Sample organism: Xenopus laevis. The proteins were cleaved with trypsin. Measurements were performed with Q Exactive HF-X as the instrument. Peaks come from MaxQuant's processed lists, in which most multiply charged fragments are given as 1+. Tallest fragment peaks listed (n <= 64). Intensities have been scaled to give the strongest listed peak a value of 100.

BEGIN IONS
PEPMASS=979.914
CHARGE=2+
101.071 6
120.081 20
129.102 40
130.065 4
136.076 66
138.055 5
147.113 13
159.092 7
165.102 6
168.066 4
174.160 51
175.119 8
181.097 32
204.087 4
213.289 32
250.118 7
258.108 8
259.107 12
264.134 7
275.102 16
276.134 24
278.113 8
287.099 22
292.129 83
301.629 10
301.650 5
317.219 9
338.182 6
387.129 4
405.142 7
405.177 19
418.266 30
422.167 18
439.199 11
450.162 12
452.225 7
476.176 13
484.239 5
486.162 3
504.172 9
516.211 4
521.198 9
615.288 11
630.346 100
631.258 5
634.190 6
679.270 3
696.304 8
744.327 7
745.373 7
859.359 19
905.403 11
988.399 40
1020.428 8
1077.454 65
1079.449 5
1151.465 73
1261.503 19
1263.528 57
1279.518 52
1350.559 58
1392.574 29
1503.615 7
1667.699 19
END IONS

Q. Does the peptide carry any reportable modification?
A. Yes: carbamidomethylation on C9.

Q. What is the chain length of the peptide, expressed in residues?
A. It has 16 residues.

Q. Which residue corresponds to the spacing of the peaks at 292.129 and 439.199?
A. The two peaks differ by 147.070; this matches phenylalanine (F), residue mass 147.068.

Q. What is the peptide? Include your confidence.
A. YQFQEWGDC[Carbamidomethyl]DPDTGLK (confidence 99%)

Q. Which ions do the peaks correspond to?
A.
imm. Q	101.07
imm. F	120.08
y1-H2O	129.10
imm. Y	136.08
y1	147.11
imm. W	159.09
QE internal	258.11
a2	264.13
b2-NH3	275.10
QF internal	276.13
b2	292.13
y3	317.22
FQE internal	405.18
y4	418.27
b3-NH3	422.17
b3	439.20
PDTGL internal	484.24
y6	630.35
b5-NH3	679.27
b5	696.30
y7	745.37
y8	905.40
y9	1020.43
y10	1077.45
y11	1263.53
y12	1392.57
y13-NH3	1503.62
y14	1667.70

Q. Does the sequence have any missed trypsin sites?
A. The peptide contains none.

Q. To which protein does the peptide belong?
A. Pleiotrophin-A (ptn-a, P48532), residues 95 to 110.

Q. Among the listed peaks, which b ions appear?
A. b2, b3 and b5.

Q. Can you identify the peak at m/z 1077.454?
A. That peak, m/z 1077.454, is y10: the last 10 residues (GDCDPDTGLK), charge 1+.